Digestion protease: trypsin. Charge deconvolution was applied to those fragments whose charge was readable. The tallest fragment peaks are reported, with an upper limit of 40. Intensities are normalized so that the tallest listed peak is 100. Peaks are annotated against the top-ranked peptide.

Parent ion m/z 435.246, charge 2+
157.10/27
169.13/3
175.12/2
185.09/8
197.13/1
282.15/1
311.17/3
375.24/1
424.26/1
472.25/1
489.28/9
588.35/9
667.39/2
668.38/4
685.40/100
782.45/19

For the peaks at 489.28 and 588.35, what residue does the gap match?
The peaks are 99.07 apart, matching valine (V) with residue mass 99.07.

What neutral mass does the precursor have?
By the relation M = (m/z − 1.00728) × 2, M is 868.477 Da.

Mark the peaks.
{"y1": 175.12, "y3": 375.24, "y4": 489.28, "y5": 588.35, "y6": 685.40, "y7": 782.45, "b2": 185.09, "b3": 282.15, "y4-NH3": 472.25, "y6-H2O": 667.39, "y6-NH3": 668.38, "a2": 157.10, "int(PV-CO)": 169.13, "int(PV)": 197.13, "int(PVN)": 311.17, "int(PVNL)": 424.26}

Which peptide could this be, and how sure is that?
SPPVNLSR [very high, 99%]